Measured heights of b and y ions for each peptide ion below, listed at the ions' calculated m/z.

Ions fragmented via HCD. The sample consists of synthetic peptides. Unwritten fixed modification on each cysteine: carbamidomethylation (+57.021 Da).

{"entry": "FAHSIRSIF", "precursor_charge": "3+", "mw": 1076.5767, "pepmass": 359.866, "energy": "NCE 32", "masses": [166.086, 178.589, 219.113, 356.172, 356.698, 400.214, 430.243, 443.204, 456.756, 465.761, 522.303, 635.388, 712.389, 722.420, 799.421], "heights": [100, 2, 6, 11, 42, 27, 13, 4, 5, 3, 14, 11, 5, 56, 9], "ann": ["y1", "b3++", "b2", "b3", "b6++", "b7++", "y7++", "b4", "b8++", "y8++", "y4", "y5", "b6", "y6", "b7"]}

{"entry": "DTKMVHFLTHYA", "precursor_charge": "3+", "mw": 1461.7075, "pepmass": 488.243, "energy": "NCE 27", "masses": [217.082, 253.118, 345.177, 356.676, 376.192, 390.177, 430.210, 444.722, 476.217, 486.752, 491.225, 494.256, 559.776, 575.286, 604.309, 605.805, 623.824, 674.348, 751.377, 888.436, 1073.545], "heights": [22, 86, 5, 72, 12, 14, 23, 23, 14, 7, 20, 14, 62, 19, 43, 100, 78, 14, 48, 6, 11], "ann": ["b2", "y2", "b3", "b6++", "y6++", "y3", "b7++", "y7++", "b4", "b8++", "y4", "y8++", "y9++", "b5", "y5", "b10++", "y10++", "y11++", "y6", "y7", "b9"]}

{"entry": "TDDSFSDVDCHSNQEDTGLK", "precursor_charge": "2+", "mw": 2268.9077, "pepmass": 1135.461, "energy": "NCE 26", "masses": [147.113, 317.218, 418.266, 533.293, 662.336, 768.268, 790.394, 809.344, 852.860, 867.337, 904.437, 926.394, 969.910, 982.364, 991.469, 1005.866, 1027.424, 1062.408, 1128.528, 1142.394, 1279.453, 1288.559, 1403.586, 1502.654], "heights": [5, 17, 74, 15, 7, 18, 6, 14, 34, 19, 6, 16, 100, 26, 36, 7, 75, 7, 20, 6, 25, 41, 26, 15], "ann": ["y1", "y3", "y4", "y5", "y6", "b7", "y7", "y14++", "y15++", "b8", "y8", "y16++", "y17++", "b9", "y9", "b18++", "y18++", "b19++", "y10", "b10", "b11", "y11", "y12", "y13"]}

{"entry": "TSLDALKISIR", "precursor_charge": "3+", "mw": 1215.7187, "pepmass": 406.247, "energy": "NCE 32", "masses": [175.119, 189.087, 244.663, 288.203, 302.171, 308.711, 365.253, 375.235, 400.771, 417.198, 458.285, 488.319, 514.827, 558.343, 601.319, 616.414, 729.498, 800.535, 915.562, 1028.646], "heights": [23, 20, 1, 6, 1, 16, 11, 55, 28, 1, 53, 100, 30, 34, 1, 80, 27, 21, 31, 1], "ann": ["y1", "b2", "y4++", "y2", "b3", "y5++", "y6++", "y3", "y7++", "b4", "y8++", "y4", "y9++", "y10++", "b6", "y5", "y6", "y7", "y8", "y9"]}

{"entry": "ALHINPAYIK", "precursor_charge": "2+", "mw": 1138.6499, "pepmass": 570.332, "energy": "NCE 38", "masses": [147.113, 260.197, 322.187, 323.687, 359.206, 423.260, 435.271, 478.272, 549.314, 591.350, 705.393, 717.404, 818.477, 880.468, 955.536], "heights": [55, 23, 100, 20, 4, 23, 21, 28, 61, 38, 22, 29, 26, 11, 5], "ann": ["y1", "y2", "b3", "b6++", "b7++", "y3", "b4", "y8++", "b5", "y5", "y6", "b7", "y7", "b8", "y8"]}

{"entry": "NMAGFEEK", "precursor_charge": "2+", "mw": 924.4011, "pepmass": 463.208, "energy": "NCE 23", "masses": [147.113, 246.091, 276.155, 317.128, 340.666, 374.149, 405.198, 406.186, 521.218, 552.266, 609.288, 680.325, 811.365], "heights": [1, 30, 4, 10, 1, 1, 2, 7, 1, 3, 42, 100, 4], "ann": ["y1", "b2", "y2", "b3", "y6++", "b4", "y3", "y7++", "b5", "y4", "y5", "y6", "y7"]}

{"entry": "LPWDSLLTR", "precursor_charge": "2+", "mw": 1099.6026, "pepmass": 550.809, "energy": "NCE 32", "masses": [175.119, 211.144, 276.167, 389.251, 397.223, 445.740, 494.267, 502.335, 512.250, 589.367, 599.282, 704.394, 712.366, 825.451, 890.473, 987.526], "heights": [4, 9, 3, 4, 1, 1, 100, 4, 2, 18, 1, 39, 1, 1, 46, 10], "ann": ["y1", "b2", "y2", "y3", "b3", "y7++", "y8++", "y4", "b4", "y5", "b5", "y6", "b6", "b7", "y7", "y8"]}